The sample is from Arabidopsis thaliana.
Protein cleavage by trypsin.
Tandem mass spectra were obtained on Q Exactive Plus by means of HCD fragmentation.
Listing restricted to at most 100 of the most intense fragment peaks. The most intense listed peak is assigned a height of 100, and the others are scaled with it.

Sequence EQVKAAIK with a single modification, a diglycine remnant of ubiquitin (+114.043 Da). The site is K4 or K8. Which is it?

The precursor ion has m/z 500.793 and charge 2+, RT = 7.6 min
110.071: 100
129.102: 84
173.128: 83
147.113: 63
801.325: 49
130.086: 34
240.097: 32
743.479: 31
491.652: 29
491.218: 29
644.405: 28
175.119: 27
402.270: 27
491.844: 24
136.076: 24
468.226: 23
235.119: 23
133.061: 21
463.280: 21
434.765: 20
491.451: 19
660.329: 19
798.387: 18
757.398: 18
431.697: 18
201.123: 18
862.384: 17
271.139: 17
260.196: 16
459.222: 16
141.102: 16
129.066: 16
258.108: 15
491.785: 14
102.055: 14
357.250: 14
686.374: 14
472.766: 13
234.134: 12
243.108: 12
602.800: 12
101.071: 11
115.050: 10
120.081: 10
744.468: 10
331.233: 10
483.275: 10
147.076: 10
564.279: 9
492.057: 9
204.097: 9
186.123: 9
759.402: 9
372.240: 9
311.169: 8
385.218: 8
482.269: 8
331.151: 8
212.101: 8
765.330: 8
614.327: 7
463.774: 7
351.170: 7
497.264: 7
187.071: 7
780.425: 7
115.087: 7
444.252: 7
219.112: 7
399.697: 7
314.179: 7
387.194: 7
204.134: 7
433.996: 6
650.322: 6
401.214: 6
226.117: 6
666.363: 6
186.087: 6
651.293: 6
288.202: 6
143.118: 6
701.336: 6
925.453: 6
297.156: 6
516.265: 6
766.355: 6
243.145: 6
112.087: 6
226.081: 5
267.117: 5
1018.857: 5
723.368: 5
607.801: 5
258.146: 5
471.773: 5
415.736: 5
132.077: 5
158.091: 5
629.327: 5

The residue carrying it is K4: EQVK(gg)AAIK. The assignment to K4 agrees with y1 at 147.113, y2 at 260.196 and y4 at 402.270, while the assignment to K8 does not.

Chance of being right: 99%
Identified fragments: 101.071 is imm Q; 102.055 is a1; 129.102 is y1-H2O; 130.086 is y1-NH3; 147.113 is y1; 240.097 is b2-H2O; 258.108 is b2; 260.196 is y2; 331.233 is y3; 372.240 is y6^2; 402.270 is y4; 491.785 is prec-H2O^2; 644.405 is y5; 743.479 is y6